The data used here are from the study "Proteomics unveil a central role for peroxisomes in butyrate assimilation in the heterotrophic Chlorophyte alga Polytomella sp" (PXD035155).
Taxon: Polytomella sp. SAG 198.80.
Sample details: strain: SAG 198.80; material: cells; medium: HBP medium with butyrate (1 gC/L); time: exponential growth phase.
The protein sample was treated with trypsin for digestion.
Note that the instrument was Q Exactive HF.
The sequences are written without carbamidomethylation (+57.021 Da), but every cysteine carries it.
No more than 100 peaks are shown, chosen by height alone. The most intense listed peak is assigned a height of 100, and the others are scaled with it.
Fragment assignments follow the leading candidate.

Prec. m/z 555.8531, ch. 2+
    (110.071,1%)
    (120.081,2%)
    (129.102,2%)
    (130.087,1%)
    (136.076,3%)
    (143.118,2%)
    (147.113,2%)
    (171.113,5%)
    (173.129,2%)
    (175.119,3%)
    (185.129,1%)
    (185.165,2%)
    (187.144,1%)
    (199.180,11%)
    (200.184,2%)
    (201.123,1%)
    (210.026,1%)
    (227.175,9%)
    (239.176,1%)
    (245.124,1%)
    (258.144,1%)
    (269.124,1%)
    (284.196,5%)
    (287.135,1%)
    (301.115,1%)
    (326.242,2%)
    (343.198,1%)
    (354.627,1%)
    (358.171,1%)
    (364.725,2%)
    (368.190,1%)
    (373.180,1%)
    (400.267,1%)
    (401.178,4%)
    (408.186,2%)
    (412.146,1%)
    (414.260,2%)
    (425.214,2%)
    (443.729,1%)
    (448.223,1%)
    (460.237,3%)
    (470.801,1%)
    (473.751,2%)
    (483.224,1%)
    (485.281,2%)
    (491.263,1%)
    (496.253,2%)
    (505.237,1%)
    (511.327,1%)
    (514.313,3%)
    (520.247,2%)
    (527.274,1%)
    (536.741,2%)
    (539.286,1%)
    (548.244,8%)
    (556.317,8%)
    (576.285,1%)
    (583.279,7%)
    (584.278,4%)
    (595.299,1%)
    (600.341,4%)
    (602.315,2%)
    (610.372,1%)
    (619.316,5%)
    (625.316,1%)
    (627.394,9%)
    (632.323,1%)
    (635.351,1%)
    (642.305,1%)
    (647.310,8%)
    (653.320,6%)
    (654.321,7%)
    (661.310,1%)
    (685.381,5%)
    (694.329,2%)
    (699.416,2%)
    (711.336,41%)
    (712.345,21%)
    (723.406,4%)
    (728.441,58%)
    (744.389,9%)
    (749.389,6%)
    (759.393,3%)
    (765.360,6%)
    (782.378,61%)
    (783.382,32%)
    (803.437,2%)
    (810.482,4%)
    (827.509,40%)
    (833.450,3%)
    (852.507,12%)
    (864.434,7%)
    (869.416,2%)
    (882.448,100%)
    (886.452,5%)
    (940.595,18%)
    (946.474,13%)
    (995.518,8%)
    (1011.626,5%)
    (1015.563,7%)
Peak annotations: 129.10 = y1-H2O, 130.09 = y1-NH3, 143.12 = a2, 147.11 = y1, 171.11 = b2, 284.20 = b3, 364.73 = y6++, 400.27 = y3, 414.26 = y7++, 470.80 = y8++, 485.28 = int. TLNR, 514.31 = y4, 610.37 = y5-NH3, 627.39 = y5, 728.44 = y6, 810.48 = y7-NH3, 827.51 = y7, 940.60 = y8, 1011.63 = y9
Candidate peptides: {"VALVTLNRPK": "very strong"}
Chemical formula: C50H91N15O13; Bond coverage: 8 of 9; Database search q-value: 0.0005; Source protein: 3-hydroxyisobutyryl-CoA hydrolase (PPAR00522_LOCUS14719, A0A7S0YNW8); Position in protein: 14-23; Observed mass: 1109.692 Da; Stretches of unproven order: R8-P9